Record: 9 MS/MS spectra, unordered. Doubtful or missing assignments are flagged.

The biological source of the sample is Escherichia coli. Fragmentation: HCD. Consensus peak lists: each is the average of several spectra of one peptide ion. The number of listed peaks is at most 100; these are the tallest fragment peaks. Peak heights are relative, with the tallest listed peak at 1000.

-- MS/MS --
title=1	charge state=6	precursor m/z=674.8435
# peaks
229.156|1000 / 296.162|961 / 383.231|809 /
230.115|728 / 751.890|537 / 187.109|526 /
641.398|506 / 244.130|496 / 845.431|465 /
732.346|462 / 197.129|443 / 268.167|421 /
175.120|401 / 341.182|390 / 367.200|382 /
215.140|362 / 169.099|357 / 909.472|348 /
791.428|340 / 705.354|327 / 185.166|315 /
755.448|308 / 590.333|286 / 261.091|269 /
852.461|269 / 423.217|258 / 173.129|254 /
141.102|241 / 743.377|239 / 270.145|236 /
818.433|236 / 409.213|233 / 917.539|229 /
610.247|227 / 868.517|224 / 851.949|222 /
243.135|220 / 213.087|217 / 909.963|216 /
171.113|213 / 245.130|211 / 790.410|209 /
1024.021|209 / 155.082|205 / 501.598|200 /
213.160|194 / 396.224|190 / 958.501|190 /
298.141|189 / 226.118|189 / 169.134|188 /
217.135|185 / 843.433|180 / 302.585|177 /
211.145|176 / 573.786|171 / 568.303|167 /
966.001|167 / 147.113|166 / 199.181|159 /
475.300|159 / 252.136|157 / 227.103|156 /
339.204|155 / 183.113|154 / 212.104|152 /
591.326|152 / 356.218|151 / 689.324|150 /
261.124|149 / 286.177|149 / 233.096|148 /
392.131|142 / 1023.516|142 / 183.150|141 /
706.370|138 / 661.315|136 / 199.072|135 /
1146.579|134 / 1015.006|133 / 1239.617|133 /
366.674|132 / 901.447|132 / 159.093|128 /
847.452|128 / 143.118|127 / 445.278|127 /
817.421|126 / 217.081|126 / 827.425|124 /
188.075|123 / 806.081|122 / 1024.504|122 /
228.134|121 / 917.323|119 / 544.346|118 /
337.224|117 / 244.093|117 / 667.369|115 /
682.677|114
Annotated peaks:
* 175.120 = y1 +R
* 817.421 = y6
* 409.213 = y6^2
* 751.890 = y12^2
* 501.598 = y12^3
* 851.949 = y14^2 +SI
* 568.303 = y14^3
* 909.472 = y15^2 +D
* 966.001 = y16^2 +I
* 1023.516 = y17^2 +D
* 682.677 = y17^3
* 661.315 = b6
* 732.346 = b7 +A
* 366.674 = b7^2
* 845.431 = b8 +I
* 423.217 = b8^2
* 958.501 = b9 +I
* 1146.579 = b11 +MG
* 573.786 = b11^2
* 705.354 = b21^3
* 743.377 = y12-NH3^2
* 843.433 = y14-NH3^2
* 1015.006 = y17-NH3^2
* 827.425 = b8-H2O
* 252.136 = internal-PAT-H2O
* 268.167 = internal-IPG
* 270.145 = internal-PAT
* 298.141 = internal-EPA
* 852.461 = y14^2 M+1
* 909.963 = y15^2 M+1
* 1024.021 = y17^2 M+1
Sequences that fit:
1) GHHTDIAIIMGLAGNEPATVDIDSIPGFIRDVEERER: very likely
Elemental formula: C174H279N51O58S
Theoretical neutral mass: 4043.0171 Da
Bond coverage: 12 of 36
Protein match: L-serine dehydratase 1 (sdaA, P16095)

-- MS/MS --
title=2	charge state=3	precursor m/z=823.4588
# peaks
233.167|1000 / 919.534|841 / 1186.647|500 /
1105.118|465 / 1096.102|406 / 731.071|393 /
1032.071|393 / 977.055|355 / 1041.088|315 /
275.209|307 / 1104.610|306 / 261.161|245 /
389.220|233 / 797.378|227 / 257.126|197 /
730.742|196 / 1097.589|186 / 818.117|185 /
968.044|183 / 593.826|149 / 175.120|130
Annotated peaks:
* 275.209 = y2 +KK
* 1186.647 = y11
* 593.826 = y11^2
* 919.534 = y17^2
* 1104.610 = y20^2 +QQN
* 261.161 = b2 +FI
* 389.220 = b3 +Q
* 1097.589 = b20^2
* 968.044 = y18-NH3^2
* 1032.071 = y19-NH3^2
* 1096.102 = y20-NH3^2
* 233.167 = a2
* 257.126 = internal-QQ
* 1105.118 = y20^2 M+1
Sequences that fit:
1) FIQQNPGQLKKPLNSLTNGDKK: toss-up

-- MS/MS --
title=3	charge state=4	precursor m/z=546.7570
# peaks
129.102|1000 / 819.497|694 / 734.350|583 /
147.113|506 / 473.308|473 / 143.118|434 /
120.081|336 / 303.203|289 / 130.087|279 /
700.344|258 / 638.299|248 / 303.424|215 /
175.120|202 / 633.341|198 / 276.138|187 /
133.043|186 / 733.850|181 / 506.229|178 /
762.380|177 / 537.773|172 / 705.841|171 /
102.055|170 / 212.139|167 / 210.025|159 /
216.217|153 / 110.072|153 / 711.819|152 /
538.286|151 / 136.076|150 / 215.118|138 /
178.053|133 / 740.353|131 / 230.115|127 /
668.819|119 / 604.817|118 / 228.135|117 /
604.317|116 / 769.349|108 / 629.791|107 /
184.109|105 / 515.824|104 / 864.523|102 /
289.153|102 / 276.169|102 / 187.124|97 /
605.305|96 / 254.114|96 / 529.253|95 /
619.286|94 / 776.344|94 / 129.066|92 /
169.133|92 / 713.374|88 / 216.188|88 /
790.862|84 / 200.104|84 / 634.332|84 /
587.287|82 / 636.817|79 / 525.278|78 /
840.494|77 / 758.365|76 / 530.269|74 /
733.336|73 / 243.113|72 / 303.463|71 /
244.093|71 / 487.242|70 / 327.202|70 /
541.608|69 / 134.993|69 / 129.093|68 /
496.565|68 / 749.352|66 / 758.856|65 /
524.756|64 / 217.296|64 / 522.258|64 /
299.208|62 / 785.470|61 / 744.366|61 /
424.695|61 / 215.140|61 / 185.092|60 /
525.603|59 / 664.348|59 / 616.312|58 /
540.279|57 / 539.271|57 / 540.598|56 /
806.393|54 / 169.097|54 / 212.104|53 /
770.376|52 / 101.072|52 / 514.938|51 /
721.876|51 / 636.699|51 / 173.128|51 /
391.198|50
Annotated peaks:
* 147.113 = y1 +K
* 303.203 = y3 +GV
* 473.308 = y5 +GI
* 633.341 = y6 +C(cam)
* 762.380 = y7 +E
* 619.286 = y11^2
* 668.819 = y12^2 +V
* 733.336 = y13^2 +E
* 276.169 = b2 +FK
* 391.198 = b3 +D
* 506.229 = b4 +D
* 605.305 = b5 +V
* 424.695 = b7^2 +NE
* 638.299 = b11^2
* 711.819 = b12^2 +M(ox)
* 776.344 = b13^2 +E
* 129.102 = y1-H2O
* 130.087 = y1-NH3
* 616.312 = y6-NH3
* 744.366 = y7-H2O
* 636.817 = y12-CH4SO^2
* 587.287 = b5-H2O
* 629.791 = b11-NH3^2
* 228.135 = internal-GIG
* 327.202 = internal-GIGV
* 102.055 = immonium E
* 120.081 = immonium F
* 133.043 = immonium C(cam)
Sequences that fit:
1) FKDDVNEVRN(deam)GM(ox)EC(cam)GIGVK: near certain
Elemental formula: C90H146N26O33S2
Theoretical neutral mass: 2182.9987 Da
Bond coverage: 13 of 18
Protein match: Translation initiation factor IF-2 (infB, P0A705)

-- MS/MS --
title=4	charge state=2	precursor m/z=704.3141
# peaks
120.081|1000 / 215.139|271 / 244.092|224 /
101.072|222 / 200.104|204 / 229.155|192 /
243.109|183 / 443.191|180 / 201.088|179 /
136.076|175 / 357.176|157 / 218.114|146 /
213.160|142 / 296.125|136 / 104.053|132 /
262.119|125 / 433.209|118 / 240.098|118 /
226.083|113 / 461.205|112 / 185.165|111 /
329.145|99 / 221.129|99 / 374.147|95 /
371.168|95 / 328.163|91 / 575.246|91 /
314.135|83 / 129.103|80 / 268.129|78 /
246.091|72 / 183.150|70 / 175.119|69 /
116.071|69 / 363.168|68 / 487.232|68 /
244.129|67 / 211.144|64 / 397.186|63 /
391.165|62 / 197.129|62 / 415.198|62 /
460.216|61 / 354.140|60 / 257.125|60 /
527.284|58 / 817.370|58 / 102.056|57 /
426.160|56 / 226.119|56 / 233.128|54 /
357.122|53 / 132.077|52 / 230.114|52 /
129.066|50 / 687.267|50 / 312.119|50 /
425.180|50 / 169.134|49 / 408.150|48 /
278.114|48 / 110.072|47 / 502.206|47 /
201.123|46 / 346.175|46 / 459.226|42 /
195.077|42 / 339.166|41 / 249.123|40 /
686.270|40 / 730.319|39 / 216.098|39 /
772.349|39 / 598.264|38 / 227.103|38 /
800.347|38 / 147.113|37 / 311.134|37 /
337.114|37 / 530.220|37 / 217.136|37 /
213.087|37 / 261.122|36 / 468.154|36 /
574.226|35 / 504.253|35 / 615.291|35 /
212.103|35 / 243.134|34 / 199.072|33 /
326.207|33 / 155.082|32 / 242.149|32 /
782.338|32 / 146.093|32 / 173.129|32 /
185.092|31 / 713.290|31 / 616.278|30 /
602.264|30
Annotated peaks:
* 218.114 = y2 +QA
* 346.175 = y3 +Q
* 460.216 = y4 +N
* 213.087 = b2 +E(pyro)T
* 314.135 = b3 +T
* 461.205 = b4 +F
* 575.246 = b5 +N
* 817.370 = b7 +EL
* 200.104 = y2-H2O
* 201.088 = y2-NH3
* 328.163 = y3-H2O
* 329.145 = y3-NH3
* 574.226 = y5-NH3
* 195.077 = b2-H2O
* 296.125 = b3-H2O
* 443.191 = b4-H2O
* 687.267 = b6-NH3
* 800.347 = b7-NH3
* 185.092 = a2
* 433.209 = a4
* 339.166 = internal-NEL-H2O
* 357.176 = internal-NEL
* 363.168 = internal-TFN
* 371.168 = internal-NQQ
* 374.147 = internal-MNQ
* 391.165 = internal-FNE
* 487.232 = internal-LMNQ
* 502.206 = internal-MNQQ
* 504.253 = internal-FNEL
* 101.072 = immonium Q
* 102.056 = immonium E
* 104.053 = immonium M
* 120.081 = immonium F
Sequences that fit:
1) E(pyro)TTFNELMNQQA: near certain
Elemental formula: C59H90N16O22S
Theoretical neutral mass: 1406.6136 Da
Bond coverage: 8 of 11
Protein match: Trigger factor (tig, P0A850)

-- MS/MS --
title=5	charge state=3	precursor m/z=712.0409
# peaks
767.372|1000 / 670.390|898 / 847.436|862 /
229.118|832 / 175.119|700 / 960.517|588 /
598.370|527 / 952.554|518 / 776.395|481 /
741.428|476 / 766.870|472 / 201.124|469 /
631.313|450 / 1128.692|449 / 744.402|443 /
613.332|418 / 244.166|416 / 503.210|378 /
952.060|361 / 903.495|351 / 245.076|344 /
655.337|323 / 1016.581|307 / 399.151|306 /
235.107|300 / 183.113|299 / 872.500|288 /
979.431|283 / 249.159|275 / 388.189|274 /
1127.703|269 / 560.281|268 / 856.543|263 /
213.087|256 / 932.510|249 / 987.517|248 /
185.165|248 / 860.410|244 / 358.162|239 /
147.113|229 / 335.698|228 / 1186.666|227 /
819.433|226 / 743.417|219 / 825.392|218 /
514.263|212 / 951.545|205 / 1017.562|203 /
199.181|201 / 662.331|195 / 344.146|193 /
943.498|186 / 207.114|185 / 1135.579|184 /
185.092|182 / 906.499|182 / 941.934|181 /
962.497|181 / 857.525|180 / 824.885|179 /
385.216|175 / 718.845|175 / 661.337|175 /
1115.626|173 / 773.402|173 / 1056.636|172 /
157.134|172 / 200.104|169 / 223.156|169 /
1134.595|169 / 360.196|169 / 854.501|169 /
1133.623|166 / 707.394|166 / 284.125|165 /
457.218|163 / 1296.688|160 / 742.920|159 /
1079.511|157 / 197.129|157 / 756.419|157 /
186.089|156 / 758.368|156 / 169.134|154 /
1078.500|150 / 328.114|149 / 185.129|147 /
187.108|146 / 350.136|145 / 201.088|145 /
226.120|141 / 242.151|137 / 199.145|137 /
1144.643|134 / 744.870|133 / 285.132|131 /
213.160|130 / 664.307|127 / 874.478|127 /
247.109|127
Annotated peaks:
* 147.113 = y1 +K
* 244.166 = y2 +P
* 903.495 = y8
* 1016.581 = y9 +L
* 1115.626 = y10 +V
* 1186.666 = y11 +A
* 707.394 = y14^2 +GGI
* 742.920 = y15^2 +A
* 388.189 = b3 +E(pyro)YL
* 503.210 = b4 +D
* 670.390 = y13-NH3^2
* 247.109 = a2
* 360.196 = a3
* 743.417 = y15^2 M+1
Sequences that fit:
1) E(pyro)YLDFAGGIAVLNTGHLHPK: very likely
Elemental formula: C99H148N26O27
Theoretical neutral mass: 2133.1007 Da
Bond coverage: 10 of 19
Protein match: 4-aminobutyrate aminotransferase GabT (gabT, P22256)

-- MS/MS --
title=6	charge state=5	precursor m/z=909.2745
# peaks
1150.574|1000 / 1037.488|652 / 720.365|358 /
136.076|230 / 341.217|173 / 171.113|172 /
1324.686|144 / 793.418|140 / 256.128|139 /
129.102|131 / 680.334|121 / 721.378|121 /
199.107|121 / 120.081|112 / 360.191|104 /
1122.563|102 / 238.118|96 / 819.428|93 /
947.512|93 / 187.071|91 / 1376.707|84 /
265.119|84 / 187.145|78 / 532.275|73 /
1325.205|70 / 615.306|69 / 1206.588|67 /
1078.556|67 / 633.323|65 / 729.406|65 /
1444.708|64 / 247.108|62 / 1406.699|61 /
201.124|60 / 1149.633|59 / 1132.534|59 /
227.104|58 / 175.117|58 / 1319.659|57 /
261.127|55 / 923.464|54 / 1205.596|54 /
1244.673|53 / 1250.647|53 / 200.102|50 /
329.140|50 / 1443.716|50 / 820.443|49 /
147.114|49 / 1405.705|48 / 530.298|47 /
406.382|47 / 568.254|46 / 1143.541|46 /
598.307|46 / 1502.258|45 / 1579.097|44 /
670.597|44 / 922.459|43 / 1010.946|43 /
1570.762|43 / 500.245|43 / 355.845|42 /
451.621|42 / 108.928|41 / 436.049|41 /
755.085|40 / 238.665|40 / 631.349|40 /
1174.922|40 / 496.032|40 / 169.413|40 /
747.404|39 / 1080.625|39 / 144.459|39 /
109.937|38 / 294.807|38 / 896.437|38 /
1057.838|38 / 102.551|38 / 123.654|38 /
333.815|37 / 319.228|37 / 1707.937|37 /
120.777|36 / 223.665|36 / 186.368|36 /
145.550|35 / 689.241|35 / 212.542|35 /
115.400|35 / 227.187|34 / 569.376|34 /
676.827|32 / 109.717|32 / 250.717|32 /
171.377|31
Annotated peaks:
* 175.117 = y1 +R
* 720.365 = y6
* 819.428 = y7 +V
* 947.512 = y8 +K
* 1078.556 = y9 +M
* 360.191 = y9^3
* 1149.633 = y10 +A
* 1250.647 = y11 +T
* 187.071 = b2 +GE
* 680.334 = b7
* 793.418 = b8 +I
* 922.459 = b9 +E
* 1037.488 = b10 +D
* 1150.574 = b11 +I
* 1405.705 = b14 +PTG
* 1132.534 = b11-H2O
* 615.306 = b12-H2O^2
* 1122.563 = a11
* 171.113 = internal-GI
* 199.107 = internal-PT
* 201.124 = internal-IS
* 227.104 = internal-PE
* 238.118 = internal-PTG-H2O
* 247.108 = internal-YT-H2O
* 256.128 = internal-PTG
* 261.127 = internal-PY
* 265.119 = internal-YT
* 532.275 = internal-PTGIY
* 633.323 = internal-PTGIYT
* 136.076 = immonium Y
* 721.378 = y6 M+1
* 820.443 = y7 M+1
* 1406.699 = b14 M+1
Sequences that fit:
1) GEATAHLIEDIPTGIYTIPEISSVGKTEQQLTAMKVPYEVGR: very likely
Elemental formula: C201H325N51O66S
Theoretical neutral mass: 4541.3363 Da
Bond coverage: 14 of 41
Protein match: Soluble pyridine nucleotide transhydrogenase (sthA, P27306)

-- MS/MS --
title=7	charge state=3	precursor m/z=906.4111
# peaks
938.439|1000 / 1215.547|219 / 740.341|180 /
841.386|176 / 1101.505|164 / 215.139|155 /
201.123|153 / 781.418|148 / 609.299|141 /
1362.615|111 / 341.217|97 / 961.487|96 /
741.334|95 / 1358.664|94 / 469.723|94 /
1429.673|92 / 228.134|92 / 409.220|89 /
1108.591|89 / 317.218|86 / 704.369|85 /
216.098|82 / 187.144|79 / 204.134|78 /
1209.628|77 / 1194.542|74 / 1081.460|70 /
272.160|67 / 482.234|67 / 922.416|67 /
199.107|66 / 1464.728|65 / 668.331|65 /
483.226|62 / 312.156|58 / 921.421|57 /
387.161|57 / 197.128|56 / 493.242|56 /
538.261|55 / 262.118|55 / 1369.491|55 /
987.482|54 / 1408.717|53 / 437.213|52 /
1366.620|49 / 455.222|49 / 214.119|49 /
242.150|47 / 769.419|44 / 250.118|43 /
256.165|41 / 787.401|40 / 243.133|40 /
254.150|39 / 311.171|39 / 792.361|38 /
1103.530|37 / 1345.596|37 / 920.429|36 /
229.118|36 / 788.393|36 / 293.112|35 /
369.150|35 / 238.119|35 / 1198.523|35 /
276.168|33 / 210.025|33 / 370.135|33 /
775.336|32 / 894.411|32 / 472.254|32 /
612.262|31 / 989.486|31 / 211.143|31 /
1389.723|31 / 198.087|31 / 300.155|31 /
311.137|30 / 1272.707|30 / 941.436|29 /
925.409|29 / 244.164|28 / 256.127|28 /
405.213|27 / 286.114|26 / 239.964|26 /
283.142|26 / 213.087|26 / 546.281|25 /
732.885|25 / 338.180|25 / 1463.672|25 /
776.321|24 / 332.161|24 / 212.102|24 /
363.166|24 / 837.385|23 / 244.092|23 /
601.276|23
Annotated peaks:
* 338.180 = y2 +YR
* 409.220 = y3 +A
* 538.261 = y4 +E
* 609.299 = y5 +A
* 740.341 = y6 +M
* 841.386 = y7 +T
* 938.439 = y8 +P
* 469.723 = y8^2
* 1101.505 = y9 +Y
* 1215.547 = y10 +N
* 1362.615 = y11 +F
* 1463.672 = y12 +T
* 286.114 = b4
* 387.161 = b5 +T
* 920.429 = y8-H2O
* 1198.523 = y10-NH3
* 1345.596 = y11-NH3
* 369.150 = b5-H2O
* 370.135 = b5-NH3
* 482.234 = b6-H2O
* 612.262 = b7-NH3
* 187.144 = internal-TI-CO
* 197.128 = internal-TI-H2O
* 198.087 = internal-NT-H2O
* 199.107 = internal-PT
* 215.139 = internal-TI
* 216.098 = internal-NT
* 243.133 = internal-IE
* 262.118 = internal-FN
* 283.142 = internal-YF-CO
* 293.112 = internal-EY
* 311.137 = internal-YF
* 363.166 = internal-TFN
* 741.334 = y6 M+1
Sequences that fit:
1) GGGNTIEYFVN(deam)TTFNYPTMAEAYR: near certain
Elemental formula: C122H173N29O40S
Theoretical neutral mass: 2716.2115 Da
Bond coverage: 13 of 23
Protein match: Soluble pyridine nucleotide transhydrogenase (sthA, P27306)

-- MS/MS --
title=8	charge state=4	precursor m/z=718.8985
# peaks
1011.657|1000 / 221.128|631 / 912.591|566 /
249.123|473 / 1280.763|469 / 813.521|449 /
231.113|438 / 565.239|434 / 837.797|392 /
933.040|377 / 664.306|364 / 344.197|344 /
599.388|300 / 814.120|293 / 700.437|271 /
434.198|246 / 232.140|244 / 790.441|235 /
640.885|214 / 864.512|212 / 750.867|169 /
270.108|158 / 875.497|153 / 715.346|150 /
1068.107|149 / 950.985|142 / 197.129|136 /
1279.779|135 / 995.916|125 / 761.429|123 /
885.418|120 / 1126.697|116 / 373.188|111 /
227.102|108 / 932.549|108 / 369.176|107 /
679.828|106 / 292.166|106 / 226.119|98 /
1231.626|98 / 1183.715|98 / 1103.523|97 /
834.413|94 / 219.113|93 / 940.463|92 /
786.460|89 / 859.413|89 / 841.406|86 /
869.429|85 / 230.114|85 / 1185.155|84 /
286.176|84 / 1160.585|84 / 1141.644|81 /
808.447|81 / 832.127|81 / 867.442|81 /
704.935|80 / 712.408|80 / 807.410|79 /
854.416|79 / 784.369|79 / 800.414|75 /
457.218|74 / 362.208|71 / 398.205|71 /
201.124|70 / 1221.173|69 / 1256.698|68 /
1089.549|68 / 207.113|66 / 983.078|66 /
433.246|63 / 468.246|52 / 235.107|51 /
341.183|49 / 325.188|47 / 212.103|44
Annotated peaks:
* 599.388 = y5
* 700.437 = y6 +T
* 813.521 = y7 +L
* 912.591 = y8 +V
* 1011.657 = y9 +V
* 1126.697 = y10 +N(deam)
* 1183.715 = y11 +G
* 1280.763 = y12 +P
* 640.885 = y12^2
* 704.935 = y13^2 +K
* 786.460 = y14^2 +Y
* 864.512 = y16^2 +GV
* 933.040 = y17^2 +H
* 1068.107 = y20^2 +GNV
* 712.408 = y20^3
* 1141.644 = y21^2 +F
* 761.429 = y21^3
* 1185.155 = y22^2 +S
* 790.441 = y22^3
* 814.120 = y23^3 +A
* 837.797 = y24^3 +A
* 875.497 = y25^3 +I
* 249.123 = b2 +FT
* 362.208 = b3 +I
* 433.246 = b4 +A
* 231.113 = b2-H2O
* 344.197 = b3-H2O
* 221.128 = a2
* 207.113 = internal-SF-CO
* 212.103 = internal-AAS-H2O
* 230.114 = internal-AAS
* 235.107 = internal-SF
* 270.108 = internal-PGN(deam)
* 286.176 = internal-TIA
* 292.166 = internal-YK
* 369.176 = internal-PGN(deam)V
* 398.205 = internal-KPGN(deam)
* 457.218 = internal-HGVY
* 468.246 = internal-PGN(deam)VV
Sequences that fit:
1) FTIAASFGNVHGVYKPGN(deam)VVLTPTILR: near certain
Elemental formula: C134H210N34O36
Theoretical neutral mass: 2871.5647 Da
Bond coverage: 18 of 26
Protein match: Fructose-bisphosphate aldolase class 2 (fbaA, P0AB71)

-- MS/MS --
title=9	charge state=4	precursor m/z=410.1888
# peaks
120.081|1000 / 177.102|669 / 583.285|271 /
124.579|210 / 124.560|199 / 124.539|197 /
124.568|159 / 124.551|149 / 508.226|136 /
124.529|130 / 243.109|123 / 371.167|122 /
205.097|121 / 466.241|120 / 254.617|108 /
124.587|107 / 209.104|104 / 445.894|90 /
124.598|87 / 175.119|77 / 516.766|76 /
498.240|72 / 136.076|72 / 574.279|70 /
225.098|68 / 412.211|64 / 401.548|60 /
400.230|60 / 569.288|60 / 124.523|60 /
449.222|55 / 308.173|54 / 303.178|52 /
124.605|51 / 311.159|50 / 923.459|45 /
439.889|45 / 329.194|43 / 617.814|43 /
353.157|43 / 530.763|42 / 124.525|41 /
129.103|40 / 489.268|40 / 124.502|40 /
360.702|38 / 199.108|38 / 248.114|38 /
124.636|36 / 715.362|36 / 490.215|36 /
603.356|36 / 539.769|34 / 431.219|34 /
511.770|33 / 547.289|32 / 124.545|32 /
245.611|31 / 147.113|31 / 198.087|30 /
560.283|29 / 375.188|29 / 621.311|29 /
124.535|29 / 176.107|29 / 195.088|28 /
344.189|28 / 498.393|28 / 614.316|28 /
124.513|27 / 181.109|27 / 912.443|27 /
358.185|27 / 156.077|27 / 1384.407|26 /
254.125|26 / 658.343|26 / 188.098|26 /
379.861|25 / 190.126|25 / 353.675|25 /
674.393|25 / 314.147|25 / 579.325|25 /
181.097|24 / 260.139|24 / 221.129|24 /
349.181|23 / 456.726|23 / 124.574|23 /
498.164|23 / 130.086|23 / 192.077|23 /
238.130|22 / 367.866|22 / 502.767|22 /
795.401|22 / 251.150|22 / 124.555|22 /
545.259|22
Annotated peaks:
* 243.109 = y2 +HS
* 314.147 = y3 +A
* 371.167 = y4 +G
* 508.226 = y5 +H
* 254.617 = y5^2
* 621.311 = y6 +L
* 311.159 = y6^2
* 205.097 = b2 +GF
* 225.098 = y2-H2O
* 353.157 = y4-H2O
* 245.611 = y5-H2O^2
* 177.102 = a2
* 308.173 = internal-LHG
* 120.081 = immonium F
Sequences that fit:
1) GFTPSRPGH(ph)LHGAHS: near certain
Elemental formula: C68H101N24O22P
Theoretical neutral mass: 1636.7260 Da
Bond coverage: 6 of 14
Protein match: D-amino acid dehydrogenase (dadA, P0A6J5)